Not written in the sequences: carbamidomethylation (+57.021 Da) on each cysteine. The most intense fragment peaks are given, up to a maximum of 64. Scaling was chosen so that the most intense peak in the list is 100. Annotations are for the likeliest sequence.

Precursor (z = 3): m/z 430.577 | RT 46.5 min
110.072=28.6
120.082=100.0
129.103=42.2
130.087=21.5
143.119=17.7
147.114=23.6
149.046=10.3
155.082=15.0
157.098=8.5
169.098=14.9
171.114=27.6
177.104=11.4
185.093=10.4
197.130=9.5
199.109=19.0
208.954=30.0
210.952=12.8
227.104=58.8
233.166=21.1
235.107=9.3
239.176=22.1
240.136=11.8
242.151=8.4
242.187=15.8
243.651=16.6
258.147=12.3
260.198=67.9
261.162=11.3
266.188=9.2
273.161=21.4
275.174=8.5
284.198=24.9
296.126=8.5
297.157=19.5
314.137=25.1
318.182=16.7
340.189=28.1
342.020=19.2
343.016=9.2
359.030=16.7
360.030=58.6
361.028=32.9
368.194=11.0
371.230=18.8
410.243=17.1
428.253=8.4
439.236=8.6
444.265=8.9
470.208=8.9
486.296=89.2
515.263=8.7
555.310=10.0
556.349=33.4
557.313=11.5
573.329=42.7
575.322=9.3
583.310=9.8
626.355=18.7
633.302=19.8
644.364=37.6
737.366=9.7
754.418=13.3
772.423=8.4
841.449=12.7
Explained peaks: 147.11 is y1, 260.20 is y2, 486.30 is y4, 243.65 is y4^2, 573.33 is y5, 644.36 is y6, 772.42 is y8, 171.11 is b2, 284.20 is b3, 575.32 is b6, 129.10 is y1-18, 130.09 is y1-17, 242.19 is y2-18, 371.23 is y3-18, 626.36 is y6-18, 754.42 is y8-18, 841.45 is y9-18, 266.19 is b3-18, 557.31 is b6-18, 143.12 is a2, 157.10 is int SP-28, 185.09 is int SP, 199.11 is int PE-28, 227.10 is int PE, 233.17 is int LF-28, 235.11 is int FS, 261.16 is int LF, 296.13 is int SPE-18, 314.14 is int SPE, 318.18 is int GLF, 340.19 is int PEL, 120.08 is imm(F)
Likeliest peptide: LGLFSGAASPELK
Assignment confidence: 0.99
PTMs: none; Chemical formula: C59H96N14O18; Monoisotopic mass: 1288.7027 Da; Intensity explained: 62%; Observed mass: 1288.709 Da; Residues the ladder does not order: L1-G2, F4-S5, P10-E11

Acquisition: Sample origin: Homo sapiens. Digest: trypsin. Which fragmentation method? HCD.